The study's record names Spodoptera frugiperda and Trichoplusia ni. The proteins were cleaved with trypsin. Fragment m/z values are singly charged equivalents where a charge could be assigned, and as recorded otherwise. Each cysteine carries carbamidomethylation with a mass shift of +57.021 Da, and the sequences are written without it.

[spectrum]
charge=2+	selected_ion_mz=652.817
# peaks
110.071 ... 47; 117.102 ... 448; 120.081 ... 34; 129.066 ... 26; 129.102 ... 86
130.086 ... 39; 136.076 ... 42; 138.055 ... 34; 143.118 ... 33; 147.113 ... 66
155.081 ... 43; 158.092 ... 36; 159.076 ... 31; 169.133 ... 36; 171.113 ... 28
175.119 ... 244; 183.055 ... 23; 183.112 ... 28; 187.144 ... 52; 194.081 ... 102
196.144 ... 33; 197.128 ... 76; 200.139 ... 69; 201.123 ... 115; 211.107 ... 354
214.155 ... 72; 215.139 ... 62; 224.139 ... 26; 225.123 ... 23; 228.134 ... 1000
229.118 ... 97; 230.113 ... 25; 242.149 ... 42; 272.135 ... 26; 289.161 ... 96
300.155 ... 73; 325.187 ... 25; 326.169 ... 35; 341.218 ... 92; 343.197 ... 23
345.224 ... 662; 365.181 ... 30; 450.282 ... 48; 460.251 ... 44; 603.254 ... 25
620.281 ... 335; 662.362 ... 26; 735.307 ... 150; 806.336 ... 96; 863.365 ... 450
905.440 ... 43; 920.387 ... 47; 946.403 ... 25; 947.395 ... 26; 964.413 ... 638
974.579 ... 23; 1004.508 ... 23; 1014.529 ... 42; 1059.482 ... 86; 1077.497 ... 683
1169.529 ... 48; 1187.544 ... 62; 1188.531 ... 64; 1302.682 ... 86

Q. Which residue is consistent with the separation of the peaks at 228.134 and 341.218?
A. Subtraction gives 113.084, which matches the residue mass of leucine or isoleucine (L/I) (113.084).

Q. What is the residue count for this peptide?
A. 12 residues in total.

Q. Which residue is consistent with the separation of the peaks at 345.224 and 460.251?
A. The difference is 115.027, which corresponds to aspartate (D), residue mass 115.027.

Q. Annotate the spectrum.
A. y1 175.12; y3 345.22; y4 460.25; y5 620.28; y6 735.31; y8 863.37; y9 964.41; y10 1077.50; b2 228.13; b3 341.22; y1-NH3 158.09; y5-NH3 603.25; y9-H2O 946.40; y9-NH3 947.40; y10-H2O 1059.48; y11-H2O 1187.54; y11-NH3 1188.53; b2-NH3 211.11; a2 200.14; internal GA 129.07; internal GI-CO 143.12; internal TG 159.08; internal GI 171.11; internal LT-CO 187.14; internal LT-H2O 197.13; internal QL-CO 214.16; internal LT 215.14; internal TGA 230.11; internal QL 242.15; internal QLT-H2O 325.19; internal QLT 343.20

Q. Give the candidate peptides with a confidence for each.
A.
1) VQLTGADCDGIR (almost certain)

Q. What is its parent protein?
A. SFRICE_007377 (SFRICE_007377, A0A2H1VPA0, Spodoptera frugiperda), residues 350 to 361; number of other genes with the same peptide: 1.

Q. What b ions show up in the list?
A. b2 and b3.

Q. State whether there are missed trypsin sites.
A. No site was missed.